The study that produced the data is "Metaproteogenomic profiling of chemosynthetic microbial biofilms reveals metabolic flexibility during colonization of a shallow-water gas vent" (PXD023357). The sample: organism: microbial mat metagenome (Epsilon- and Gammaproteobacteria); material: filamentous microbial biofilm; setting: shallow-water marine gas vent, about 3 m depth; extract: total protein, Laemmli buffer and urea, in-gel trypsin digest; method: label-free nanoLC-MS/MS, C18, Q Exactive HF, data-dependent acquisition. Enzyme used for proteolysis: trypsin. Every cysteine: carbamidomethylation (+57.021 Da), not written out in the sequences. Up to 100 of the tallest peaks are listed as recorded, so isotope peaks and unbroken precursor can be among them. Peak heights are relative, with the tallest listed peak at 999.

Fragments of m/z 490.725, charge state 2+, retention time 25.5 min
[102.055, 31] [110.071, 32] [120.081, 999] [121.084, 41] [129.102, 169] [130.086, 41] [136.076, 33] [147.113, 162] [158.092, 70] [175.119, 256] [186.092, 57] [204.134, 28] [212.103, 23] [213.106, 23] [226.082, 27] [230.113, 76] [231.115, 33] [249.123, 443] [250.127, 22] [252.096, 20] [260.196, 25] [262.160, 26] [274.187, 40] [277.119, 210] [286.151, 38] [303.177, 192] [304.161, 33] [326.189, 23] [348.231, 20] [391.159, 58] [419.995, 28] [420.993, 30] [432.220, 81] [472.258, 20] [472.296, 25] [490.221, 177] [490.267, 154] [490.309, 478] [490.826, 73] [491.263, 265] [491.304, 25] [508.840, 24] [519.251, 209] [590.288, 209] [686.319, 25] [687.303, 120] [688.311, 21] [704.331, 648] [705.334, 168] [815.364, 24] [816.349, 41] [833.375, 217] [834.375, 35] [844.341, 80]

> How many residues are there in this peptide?
Length: 8 residues.

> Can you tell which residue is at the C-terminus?
Arginine (R).

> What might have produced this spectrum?
FENASEQR - 99%

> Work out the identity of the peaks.
102.055  imm(E)
120.081  imm(F)
121.084  imm(F) 13C
158.092  y(1)-17
175.119  y(1)
249.123  a(2)
250.127  a(2) 13C
277.119  b(2)
286.151  y(2)-17
303.177  y(2)
391.159  b(3)
432.220  y(3)
519.251  y(4)
590.288  y(5)
686.319  y(6)-18
687.303  y(6)-17
688.311  y(6)-17 13C
704.331  y(6)
705.334  y(6) 13C
815.364  y(7)-18
816.349  y(7)-17
833.375  y(7)
834.375  y(7) 13C

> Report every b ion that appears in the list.
b2 and b3.